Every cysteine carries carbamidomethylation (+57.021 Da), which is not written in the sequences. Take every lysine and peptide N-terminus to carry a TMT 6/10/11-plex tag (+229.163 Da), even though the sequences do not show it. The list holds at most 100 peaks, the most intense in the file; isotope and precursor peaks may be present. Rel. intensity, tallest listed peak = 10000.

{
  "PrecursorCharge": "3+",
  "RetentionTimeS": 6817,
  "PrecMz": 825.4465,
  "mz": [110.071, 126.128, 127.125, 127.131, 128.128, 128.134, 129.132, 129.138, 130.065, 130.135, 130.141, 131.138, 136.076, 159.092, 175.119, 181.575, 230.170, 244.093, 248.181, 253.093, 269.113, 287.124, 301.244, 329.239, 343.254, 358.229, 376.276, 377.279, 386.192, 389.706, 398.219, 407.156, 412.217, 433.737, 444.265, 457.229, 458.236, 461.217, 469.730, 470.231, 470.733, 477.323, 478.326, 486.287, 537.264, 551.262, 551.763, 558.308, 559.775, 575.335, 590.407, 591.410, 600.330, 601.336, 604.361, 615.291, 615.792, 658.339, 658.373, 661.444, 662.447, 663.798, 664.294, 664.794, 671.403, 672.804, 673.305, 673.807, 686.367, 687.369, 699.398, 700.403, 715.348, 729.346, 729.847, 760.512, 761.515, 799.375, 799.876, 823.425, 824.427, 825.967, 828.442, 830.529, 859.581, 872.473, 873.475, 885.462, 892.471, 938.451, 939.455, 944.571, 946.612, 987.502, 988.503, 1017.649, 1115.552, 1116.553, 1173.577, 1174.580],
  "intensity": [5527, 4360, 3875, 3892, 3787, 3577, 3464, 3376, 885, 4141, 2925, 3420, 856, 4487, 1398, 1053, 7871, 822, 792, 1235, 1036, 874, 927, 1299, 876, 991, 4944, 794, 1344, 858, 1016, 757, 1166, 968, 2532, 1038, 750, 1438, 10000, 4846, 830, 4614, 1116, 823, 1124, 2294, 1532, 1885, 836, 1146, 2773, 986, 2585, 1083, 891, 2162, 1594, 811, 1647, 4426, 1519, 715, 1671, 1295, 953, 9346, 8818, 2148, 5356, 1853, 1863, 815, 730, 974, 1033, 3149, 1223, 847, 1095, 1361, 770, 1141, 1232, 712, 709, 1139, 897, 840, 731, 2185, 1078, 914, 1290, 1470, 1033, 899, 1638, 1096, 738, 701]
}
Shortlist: unknown
Observed mass: 2473.318 Da

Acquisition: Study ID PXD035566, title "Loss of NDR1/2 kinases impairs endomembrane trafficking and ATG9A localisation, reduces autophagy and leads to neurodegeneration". The sample originates from Mus musculus. Experimental condition: strain: C57BL/6J background; material: hippocampus; time: postnatal day 20; extract: total proteome (phospho-enrichment flow-through), high-pH reversed-phase fraction; tmt mix: 5 control and 5 Ndr1/2 double knockout hippocampi; fraction: high-pH fraction 4. The proteins had been digested by trypsin. Mass spectrometer Orbitrap Eclipse, fragmentation HCD.